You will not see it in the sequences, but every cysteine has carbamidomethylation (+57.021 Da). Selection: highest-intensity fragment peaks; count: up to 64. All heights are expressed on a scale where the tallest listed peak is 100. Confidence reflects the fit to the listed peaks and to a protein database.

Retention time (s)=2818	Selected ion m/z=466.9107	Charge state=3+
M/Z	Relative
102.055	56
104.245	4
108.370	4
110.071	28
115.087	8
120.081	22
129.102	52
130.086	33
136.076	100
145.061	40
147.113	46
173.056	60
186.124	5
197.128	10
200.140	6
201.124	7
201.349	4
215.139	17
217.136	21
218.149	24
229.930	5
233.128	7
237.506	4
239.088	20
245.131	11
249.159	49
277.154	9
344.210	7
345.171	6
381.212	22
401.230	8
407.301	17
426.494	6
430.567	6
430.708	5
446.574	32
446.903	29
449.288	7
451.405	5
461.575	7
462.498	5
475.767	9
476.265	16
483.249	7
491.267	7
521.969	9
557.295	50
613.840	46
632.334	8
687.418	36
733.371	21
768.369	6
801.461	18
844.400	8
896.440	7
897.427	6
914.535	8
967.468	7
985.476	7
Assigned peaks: 147.113: y1 +K | 218.149: y2 +A | 381.212: y3 +Y | 475.767: y7++ | 557.295: y8++ +Y | 613.840: y9++ +L | 173.056: b1 +(carb)-E | 768.369: b5 | 129.102: y1-H2O | 130.086: y1-NH3 | 200.140: y2-H2O | 201.124: y2-NH3 | 145.061: a1 | 249.159: LY-CO internal | 277.154: LY internal | 102.055: imm(E) | 110.071: imm(H) | 136.076: imm(Y)
Candidates, best first:
1. (carb)-ELYYRHIYAK: almost certain
Modifications: carbamylation on the N-terminus; Chemical formula: C66H95N17O17; Error: +0.8 ppm; Matched intensity: 59%; Bonds covered: 7 of 9; Protein: Eukaryotic translation initiation factor 3 subunit L (EIF3L, Q9Y262); Taxon: Homo sapiens; Precursor neutral mass: 1397.710 Da

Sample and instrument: Species of origin: Homo sapiens. The protein sample was treated with trypsin for digestion. Peptide fragmentation: HCD.